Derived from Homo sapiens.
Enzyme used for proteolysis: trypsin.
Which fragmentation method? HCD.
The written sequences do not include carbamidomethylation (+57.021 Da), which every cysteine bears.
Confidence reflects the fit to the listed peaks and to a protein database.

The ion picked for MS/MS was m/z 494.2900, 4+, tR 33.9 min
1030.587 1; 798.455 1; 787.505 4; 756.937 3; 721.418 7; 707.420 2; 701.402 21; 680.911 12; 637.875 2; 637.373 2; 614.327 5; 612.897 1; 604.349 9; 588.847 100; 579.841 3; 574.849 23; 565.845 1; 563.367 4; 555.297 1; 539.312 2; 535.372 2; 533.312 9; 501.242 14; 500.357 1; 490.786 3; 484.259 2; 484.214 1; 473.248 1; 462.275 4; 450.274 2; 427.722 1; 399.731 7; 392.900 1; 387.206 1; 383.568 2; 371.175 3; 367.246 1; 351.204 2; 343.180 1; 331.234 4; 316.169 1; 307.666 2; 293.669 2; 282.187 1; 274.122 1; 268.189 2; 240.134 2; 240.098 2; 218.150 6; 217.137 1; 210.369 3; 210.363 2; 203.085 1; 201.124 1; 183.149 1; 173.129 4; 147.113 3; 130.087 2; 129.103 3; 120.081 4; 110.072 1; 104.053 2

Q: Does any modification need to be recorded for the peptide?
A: No, there is none to report.

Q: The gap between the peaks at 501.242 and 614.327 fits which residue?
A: The distance between the peaks is 113.085, which fits the residue mass of leucine or isoleucine (L/I), 113.084.

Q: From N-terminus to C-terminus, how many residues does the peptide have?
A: It contains 18 residues.

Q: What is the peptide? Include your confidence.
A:
#1 QRSELPIRPVPPAAMIAK (prob. 0.99)

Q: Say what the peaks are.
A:
588.847 b10^2
701.402 y7
501.242 b4
680.911 y13^2
604.349 y6
533.312 y5
399.731 y8^2
721.418 b13^2
218.150 y2
614.327 b5
331.234 y3
462.275 y4
563.367 int. PIRPV
147.113 y1
371.175 int. PAAM
490.786 b8^2
756.937 b14^2
129.103 y1-H2O
579.841 b10-H2O^2
484.259 int. PAAMI
104.053 immonium M
351.204 y7^2
637.875 b11^2 M+1
307.666 b5^2
240.134 int. PAA
130.087 y1-NH3
637.373 b11^2
539.312 b9^2
392.900 b10^3
201.124 y2-NH3
387.206 int. AAMI
555.297 int. PAAMIA
203.085 int. AM
316.169 int. AMI
484.214 b4-NH3
274.122 int. AAM
473.248 a4
798.455 y8
367.246 int. PIR